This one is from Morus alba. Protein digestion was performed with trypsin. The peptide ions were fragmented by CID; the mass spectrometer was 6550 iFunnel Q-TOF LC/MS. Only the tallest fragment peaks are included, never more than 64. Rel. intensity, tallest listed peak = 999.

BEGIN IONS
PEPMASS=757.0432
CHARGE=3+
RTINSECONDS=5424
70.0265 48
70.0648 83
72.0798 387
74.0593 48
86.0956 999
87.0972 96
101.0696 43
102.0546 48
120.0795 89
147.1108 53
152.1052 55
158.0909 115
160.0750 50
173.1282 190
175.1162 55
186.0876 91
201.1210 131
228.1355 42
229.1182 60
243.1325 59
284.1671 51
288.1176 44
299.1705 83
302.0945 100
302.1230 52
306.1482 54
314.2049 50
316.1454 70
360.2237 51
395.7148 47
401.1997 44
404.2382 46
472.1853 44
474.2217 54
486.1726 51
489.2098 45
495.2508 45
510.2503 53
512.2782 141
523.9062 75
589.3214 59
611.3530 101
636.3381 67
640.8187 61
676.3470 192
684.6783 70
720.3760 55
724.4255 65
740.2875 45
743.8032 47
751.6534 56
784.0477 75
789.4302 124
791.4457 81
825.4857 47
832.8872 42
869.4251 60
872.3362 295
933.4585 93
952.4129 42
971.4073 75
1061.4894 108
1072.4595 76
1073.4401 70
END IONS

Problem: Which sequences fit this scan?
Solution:
* NAINVVLTSADVTVDGFC[Carbamidomethyl]MSR	very likely

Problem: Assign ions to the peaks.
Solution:
* 72.0798 = imm(V)
* 74.0593 = imm(T)
* 86.0956 = imm(L/I)
* 120.0795 = imm(F)
* 158.0909 = a2
* 173.1282 = internal VT-28
* 175.1162 = y1
* 186.0876 = b2
* 201.1210 = internal VT
* 228.1355 = internal IN
* 299.1705 = b3
* 314.2049 = internal VLT
* 495.2508 = b5-17
* 512.2782 = b5
* 611.3530 = b6
* 724.4255 = b7
* 740.2875 = y6-17
* 825.4857 = b8
* 872.3362 = y7
* 971.4073 = y8
* 1072.4595 = y9

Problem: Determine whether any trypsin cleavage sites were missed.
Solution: The peptide contains none.

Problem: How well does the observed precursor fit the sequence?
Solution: The expected m/z is 757.0366, making the error +8.8 ppm.